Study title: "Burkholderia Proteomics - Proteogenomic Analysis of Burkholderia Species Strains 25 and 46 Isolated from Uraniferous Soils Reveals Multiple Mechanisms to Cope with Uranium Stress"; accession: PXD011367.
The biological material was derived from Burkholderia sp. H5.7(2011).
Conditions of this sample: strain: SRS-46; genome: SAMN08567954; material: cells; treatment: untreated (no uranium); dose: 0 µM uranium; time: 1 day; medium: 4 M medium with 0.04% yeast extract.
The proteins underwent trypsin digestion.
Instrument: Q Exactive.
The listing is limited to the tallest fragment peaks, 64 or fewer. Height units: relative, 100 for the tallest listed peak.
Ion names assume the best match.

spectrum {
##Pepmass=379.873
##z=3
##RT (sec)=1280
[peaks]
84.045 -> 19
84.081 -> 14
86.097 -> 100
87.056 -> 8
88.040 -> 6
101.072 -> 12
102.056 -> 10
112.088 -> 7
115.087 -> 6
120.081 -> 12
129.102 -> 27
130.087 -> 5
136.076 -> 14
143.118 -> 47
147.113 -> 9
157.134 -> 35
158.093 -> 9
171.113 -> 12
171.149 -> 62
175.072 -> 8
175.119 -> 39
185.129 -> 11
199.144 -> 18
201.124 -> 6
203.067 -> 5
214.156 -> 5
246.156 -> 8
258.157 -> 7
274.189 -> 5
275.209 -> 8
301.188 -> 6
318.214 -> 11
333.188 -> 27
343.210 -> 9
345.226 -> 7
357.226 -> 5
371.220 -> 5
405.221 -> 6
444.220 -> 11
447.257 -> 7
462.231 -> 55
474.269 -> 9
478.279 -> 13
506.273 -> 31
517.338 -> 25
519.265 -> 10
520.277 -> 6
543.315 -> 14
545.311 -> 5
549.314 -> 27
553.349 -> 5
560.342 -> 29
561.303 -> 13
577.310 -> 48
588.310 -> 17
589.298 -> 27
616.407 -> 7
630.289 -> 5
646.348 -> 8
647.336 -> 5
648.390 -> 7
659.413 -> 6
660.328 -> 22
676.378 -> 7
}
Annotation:
462.231	y4
577.310	b5
175.119	y1
506.273	b4
333.188	y3
549.314	a5
84.045	E-18 immonium
136.076	Y immonium
478.279	a4
561.303	y5
120.081	b2-17^2
444.220	y4-18
102.056	E immonium
158.093	y1-17
343.210	b3
246.156	y2
112.088	R-17 immonium
676.378	b6
Putative peptide: RVSYAVESAR (secure, 99%)
PTMs: none; Elemental formula: C48H80N16O16; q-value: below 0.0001